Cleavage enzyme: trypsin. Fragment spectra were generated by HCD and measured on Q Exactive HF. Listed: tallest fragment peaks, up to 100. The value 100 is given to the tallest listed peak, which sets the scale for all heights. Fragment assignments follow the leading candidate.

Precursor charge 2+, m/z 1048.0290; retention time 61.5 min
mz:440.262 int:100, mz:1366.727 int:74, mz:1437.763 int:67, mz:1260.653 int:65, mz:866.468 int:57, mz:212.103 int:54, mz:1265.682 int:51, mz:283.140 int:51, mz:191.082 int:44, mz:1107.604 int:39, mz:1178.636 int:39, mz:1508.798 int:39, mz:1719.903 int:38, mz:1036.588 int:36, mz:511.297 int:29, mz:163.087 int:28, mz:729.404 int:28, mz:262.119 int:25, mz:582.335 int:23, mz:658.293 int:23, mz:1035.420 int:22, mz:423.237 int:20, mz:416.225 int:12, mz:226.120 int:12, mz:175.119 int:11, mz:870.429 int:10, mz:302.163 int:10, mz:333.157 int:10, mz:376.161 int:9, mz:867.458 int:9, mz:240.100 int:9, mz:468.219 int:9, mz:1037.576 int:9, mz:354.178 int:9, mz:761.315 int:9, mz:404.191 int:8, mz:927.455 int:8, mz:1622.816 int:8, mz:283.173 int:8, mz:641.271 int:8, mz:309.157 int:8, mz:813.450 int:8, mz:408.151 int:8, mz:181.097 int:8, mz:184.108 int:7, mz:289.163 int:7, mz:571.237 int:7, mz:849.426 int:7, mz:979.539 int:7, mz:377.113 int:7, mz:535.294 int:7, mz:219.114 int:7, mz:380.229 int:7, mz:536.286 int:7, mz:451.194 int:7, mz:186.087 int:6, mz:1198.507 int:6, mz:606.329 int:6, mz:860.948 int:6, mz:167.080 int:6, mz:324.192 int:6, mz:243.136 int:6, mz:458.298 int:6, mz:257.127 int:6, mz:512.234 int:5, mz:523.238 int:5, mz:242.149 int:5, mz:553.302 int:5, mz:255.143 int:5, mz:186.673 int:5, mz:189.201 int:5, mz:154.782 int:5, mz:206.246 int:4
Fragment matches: 175.119 -> y1 | 440.262 -> y4 | 511.297 -> y5 | 582.335 -> y6 | 729.404 -> y7 | 866.468 -> y8 | 979.539 -> y9 | 1107.604 -> y11 | 1178.636 -> y12 | 1265.682 -> y13 | 1366.727 -> y14 | 1437.763 -> y15 | 1508.798 -> y16 | 1622.816 -> y17 | 1719.903 -> y18 | 191.082 -> b1 | 262.119 -> b2 | 376.161 -> b3 | 658.293 -> b6 | 423.237 -> y4-NH3 | 849.426 -> y8-NH3 | 641.271 -> b6-NH3 | 163.087 -> a1 | 184.108 -> internal-NP-CO | 186.087 -> internal-AN | 212.103 -> internal-NP | 219.114 -> internal-FA | 242.149 -> internal-AGI | 257.127 -> internal-NAA | 283.140 -> internal-ANP | 354.178 -> internal-PNAA
Candidate: (+43.01)-FANPNAATSAAGIHFAAPPAR
Certainty: 0.85
Modifications: carbamylation on the N-terminus
Molecular formula: C93H139N29O27
Monoisotopic mass: 2094.0395 Da
Neutral mass: 2094.043 Da
Stretches of unproven order: A11-G12, P18-A20